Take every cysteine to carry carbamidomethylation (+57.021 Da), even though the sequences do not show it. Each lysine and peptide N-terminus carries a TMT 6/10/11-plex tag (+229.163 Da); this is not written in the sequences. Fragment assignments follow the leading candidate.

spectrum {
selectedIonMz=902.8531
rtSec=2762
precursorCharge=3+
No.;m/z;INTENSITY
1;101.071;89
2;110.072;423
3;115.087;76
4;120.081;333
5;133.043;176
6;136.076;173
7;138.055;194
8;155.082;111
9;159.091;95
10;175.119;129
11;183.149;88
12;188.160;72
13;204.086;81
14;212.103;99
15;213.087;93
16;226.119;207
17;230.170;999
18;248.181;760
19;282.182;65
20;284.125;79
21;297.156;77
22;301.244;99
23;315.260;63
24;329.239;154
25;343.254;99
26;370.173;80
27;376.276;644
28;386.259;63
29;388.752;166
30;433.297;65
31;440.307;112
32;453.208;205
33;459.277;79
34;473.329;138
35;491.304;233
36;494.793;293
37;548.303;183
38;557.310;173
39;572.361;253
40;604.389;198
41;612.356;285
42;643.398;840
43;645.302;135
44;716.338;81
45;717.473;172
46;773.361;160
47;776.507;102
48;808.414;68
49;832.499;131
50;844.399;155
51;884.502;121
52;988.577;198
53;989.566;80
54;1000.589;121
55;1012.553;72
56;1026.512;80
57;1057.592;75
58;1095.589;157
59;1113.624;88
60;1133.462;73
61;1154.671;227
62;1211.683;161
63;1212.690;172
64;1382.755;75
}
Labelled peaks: 376.28: y1; 491.30: y2; 604.39: y3; 717.47: y4; 832.50: y5; 1000.59: y7; 1154.67: y9; 1211.68: y10; 459.28: b2; 572.36: b3; 643.40: b4; 884.50: b7; 1012.55: b8; 1113.62: b9; 1212.69: b10; 212.10: int. GPG; 226.12: int. APG; 282.18: int. IAP; 284.13: int. PAD; 370.17: int. PGSQ; 101.07: imm. Q; 230.17: intact tag
Possible peptides:
- TQIAPGSQTVLGIGPGPADLIDK (confidence 99%)
Theoretical neutral mass: 2705.5369 Da | Explained intensity: 44% | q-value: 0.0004 | Neutral mass: 2705.537 Da | Order not fixed by the main ion series: T1-Q2, P5-S7, L11-I13, P15-G16, P17-A18

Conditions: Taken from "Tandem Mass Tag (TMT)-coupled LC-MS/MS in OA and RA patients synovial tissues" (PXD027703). In terms of species, the sample is from Homo sapiens. Experimental condition: run type: fraction series; material: synovial tissue; mixed groups: rheumatoid arthritis pools and osteoarthritis pools; extract: high pH reversed-phase peptide fraction. The protease used was trypsin. Note that the data were acquired on Q Exactive with HCD fragmentation.